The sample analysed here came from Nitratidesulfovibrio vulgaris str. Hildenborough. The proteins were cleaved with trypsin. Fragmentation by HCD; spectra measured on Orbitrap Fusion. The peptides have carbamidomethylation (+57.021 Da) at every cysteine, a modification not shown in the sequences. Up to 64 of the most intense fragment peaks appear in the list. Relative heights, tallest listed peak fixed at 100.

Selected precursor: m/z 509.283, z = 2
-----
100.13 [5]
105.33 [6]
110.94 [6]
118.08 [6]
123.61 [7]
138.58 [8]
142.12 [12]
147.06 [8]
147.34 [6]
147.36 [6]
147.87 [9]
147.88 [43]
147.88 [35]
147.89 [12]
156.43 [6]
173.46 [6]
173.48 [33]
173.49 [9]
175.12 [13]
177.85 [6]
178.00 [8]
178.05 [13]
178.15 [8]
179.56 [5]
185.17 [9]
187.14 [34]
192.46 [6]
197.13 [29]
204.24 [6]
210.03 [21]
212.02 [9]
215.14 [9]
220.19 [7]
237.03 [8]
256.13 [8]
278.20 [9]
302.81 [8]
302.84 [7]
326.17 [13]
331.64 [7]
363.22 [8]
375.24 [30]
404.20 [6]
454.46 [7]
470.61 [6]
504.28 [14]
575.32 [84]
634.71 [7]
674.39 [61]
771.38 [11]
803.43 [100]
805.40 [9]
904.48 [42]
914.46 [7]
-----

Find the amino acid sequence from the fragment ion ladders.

Precursor m/z 509.283, charge 2+, neutral mass 1016.551 Da.

Reading from the C-terminal end, the y series starts at water plus a proton (19.018):
y1 175.12: +156.10 = R
y3 375.24: +200.12 = a gap consistent with L/I + S, or T + V
y4 504.28: +129.04 = E
y5 575.32: +71.04 = A
y6 674.39: +99.07 = V
y7 803.43: +129.04 = E
y8 904.48: +101.05 = T
What is left from the last y ion to MH+: 113.08 = L/I

These steps get as far as LTEVAE(200.12 Da)R, leaving the gaps open. L = Leu or Ile.

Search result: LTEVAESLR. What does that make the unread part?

200.12: SL, 200.116 by calculation
Peptide mass: 1016.550 Da (calculated).

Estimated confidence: 99%
Fragment matches:
175.12  y1+
187.14  a2+
197.13  b2-H2O+
215.14  b2+
326.17  b3-H2O+
375.24  y3+
504.28  y4+
575.32  y5+
674.39  y6+
803.43  y7+
904.48  y8+